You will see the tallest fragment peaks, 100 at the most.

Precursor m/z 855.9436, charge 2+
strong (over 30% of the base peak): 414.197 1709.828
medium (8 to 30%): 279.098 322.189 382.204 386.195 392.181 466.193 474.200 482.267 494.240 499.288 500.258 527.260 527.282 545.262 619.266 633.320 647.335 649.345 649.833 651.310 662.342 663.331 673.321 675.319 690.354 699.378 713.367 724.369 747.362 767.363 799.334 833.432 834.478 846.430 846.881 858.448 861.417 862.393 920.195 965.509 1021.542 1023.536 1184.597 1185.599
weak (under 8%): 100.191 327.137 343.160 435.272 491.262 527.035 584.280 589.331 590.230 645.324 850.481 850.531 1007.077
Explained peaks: 322.189: y2 +FR, 435.272: y3 +I, 850.481: y7, 1021.542: y9 +GN, 1184.597: y10 +Y, 649.345: y11^2 +L, 414.197: b4, 527.282: b5 +L, 690.354: b6 +Y, 747.362: b7 +G, 861.417: b8 +N, 673.321: b6-NH3, 499.288: a5, 343.160: int ENV
What it could be:
- AENVLYGNSNTLIFR	very strong
Modified residues: none; Precursor mass error: -0.6 ppm; Matched intensity: 27%; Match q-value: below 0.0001; Source protein: Flavin carrier protein 1 (FLC1, Q08967); Organism: Saccharomyces cerevisiae

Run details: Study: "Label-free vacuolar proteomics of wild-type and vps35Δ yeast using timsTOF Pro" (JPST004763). In terms of species, the sample is from Saccharomyces cerevisiae. Vacuoles were isolated from wild-type and vps35 deletion Saccharomyces cerevisiae grown to stationary phase and analysed by label-free proteomics. The aim was to identify retromer cargoes that accumulate in vacuoles when the retromer subunit Vps35 is missing. Sample details: strain: BY4741; material: isolated vacuoles; genotype: vps35 deletion; time: stationary phase. Protein cleavage by trypsin. Acquisition was done on timsTOF Pro.